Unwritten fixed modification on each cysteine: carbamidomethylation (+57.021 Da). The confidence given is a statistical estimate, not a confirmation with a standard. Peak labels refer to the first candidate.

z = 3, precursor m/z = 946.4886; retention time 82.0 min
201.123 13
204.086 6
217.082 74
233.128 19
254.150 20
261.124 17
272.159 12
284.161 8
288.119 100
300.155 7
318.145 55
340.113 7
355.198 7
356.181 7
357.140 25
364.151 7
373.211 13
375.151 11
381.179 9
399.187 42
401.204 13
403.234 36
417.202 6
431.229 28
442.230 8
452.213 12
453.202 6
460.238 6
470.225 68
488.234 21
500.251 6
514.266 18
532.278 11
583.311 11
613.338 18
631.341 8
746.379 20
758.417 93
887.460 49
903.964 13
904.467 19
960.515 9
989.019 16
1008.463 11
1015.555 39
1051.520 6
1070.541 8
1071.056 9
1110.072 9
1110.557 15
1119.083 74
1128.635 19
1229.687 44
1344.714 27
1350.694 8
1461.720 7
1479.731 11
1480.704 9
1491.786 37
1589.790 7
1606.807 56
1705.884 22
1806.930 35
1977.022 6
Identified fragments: 758.42 y7 | 887.46 y8 | 1015.56 y9 | 1128.64 y10 | 1229.69 y11 | 1344.71 y12 | 1491.79 y13 | 1606.81 y14 | 1705.88 y15 | 1806.93 y16 | 903.96 y16^2 | 960.52 y17^2 | 1977.02 y18 | 989.02 y18^2 | 1070.54 y19^2 | 1119.08 y20^2 | 217.08 b2 | 288.12 b3 | 401.20 b4 | 488.23 b5 | 1589.79 y14-NH3 | 1110.07 y20-H2O^2 | 1110.56 y20-NH3^2 | 470.23 b5-H2O | 583.31 b6-H2O | 373.21 a4 | 460.24 a5 | 201.12 int. IS | 233.13 int. PY-CO | 254.15 int. AIS-H2O | 261.12 int. PY | 272.16 int. AIS | 300.16 int. DAI | 318.15 int. PYG | 355.20 int. KEP | 364.15 int. FDT | 431.23 int. IPYG | 532.28 int. PYGIT | 904.47 y16^2 M+1
Best hit: TDAISIPYGITVDFDTLKEPNSATLR - 99%
Modifications: none; Elemental formula: C126H201N31O43; Theoretical neutral mass: 2836.4495 Da; Precursor error: -1.9 ppm; Matched intensity: 78%; Cleavages seen: 18 of 25; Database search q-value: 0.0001; Protein match: glycine--tRNA ligase (DPMN_058679, A0A9D4C2M6); Protein positions: 485-510; Organism: Dreissena polymorpha; Order not fixed by the main ion series: T1-D2, P20-R26

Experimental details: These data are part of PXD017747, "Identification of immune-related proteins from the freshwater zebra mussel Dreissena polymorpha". organism=Dreissena polymorpha. Proteolytic enzyme: trypsin. Acquisition instrument: Q Exactive HF.